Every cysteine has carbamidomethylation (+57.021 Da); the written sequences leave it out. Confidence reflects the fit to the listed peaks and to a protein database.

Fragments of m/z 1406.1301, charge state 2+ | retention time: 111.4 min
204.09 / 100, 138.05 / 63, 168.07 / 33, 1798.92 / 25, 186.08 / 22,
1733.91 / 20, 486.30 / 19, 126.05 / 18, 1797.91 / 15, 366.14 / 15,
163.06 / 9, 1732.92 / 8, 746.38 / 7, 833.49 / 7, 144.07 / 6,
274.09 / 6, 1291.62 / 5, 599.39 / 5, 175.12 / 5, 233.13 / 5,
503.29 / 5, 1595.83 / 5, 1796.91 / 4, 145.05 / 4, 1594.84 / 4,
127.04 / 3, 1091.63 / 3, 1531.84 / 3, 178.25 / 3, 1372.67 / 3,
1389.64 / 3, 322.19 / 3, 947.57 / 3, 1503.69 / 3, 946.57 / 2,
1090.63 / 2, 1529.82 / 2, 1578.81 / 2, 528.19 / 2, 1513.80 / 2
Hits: no reliable match
Observed mass: 2810.246 Da

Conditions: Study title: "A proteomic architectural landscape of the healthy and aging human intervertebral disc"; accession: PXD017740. Taxon: Homo sapiens. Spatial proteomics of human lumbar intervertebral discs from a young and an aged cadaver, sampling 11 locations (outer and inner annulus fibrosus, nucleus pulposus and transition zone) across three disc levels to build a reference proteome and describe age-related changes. Recorded for this sample: material: intervertebral disc; extract: 4M guanidine hydrochloride extract, tryptic peptides; fraction: high pH reversed-phase fraction 2. Proteolysis was carried out with trypsin. Setup: Orbitrap Fusion Lumos, HCD.